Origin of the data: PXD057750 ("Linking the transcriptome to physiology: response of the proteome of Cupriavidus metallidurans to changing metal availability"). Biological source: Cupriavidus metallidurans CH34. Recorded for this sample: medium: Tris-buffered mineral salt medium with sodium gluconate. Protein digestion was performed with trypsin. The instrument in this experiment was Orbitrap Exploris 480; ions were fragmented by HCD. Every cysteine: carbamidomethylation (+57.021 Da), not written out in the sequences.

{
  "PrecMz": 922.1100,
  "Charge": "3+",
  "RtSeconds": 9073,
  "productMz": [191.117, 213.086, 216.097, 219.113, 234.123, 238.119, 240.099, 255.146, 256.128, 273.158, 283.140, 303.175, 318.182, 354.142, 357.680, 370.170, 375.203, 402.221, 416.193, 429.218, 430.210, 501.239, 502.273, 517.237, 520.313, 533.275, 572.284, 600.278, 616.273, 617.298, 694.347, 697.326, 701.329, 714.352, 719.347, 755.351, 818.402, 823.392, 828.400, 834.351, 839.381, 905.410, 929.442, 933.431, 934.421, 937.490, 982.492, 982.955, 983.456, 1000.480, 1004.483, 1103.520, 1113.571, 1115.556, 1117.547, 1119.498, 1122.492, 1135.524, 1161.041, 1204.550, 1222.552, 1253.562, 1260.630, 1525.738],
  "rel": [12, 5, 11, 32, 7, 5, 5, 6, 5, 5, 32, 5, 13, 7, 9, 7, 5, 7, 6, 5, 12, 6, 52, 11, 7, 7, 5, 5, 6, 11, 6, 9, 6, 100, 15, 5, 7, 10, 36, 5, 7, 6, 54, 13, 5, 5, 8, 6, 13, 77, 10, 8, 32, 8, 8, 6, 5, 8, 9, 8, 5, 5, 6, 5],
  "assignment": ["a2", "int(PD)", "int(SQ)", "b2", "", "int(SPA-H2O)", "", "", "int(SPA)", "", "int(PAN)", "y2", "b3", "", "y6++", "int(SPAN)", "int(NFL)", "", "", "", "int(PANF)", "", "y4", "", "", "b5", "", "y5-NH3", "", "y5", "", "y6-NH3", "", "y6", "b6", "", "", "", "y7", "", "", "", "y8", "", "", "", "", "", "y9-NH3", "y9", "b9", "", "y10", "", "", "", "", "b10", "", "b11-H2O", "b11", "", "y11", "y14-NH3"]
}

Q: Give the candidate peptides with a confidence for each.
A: {"FAVSQWVDAMSPANFLATNPDAQQR": 0.99}

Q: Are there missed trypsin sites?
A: The peptide contains none.

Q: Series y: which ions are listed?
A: y2, y4, y5, y6, y7, y8, y9, y10 and y11.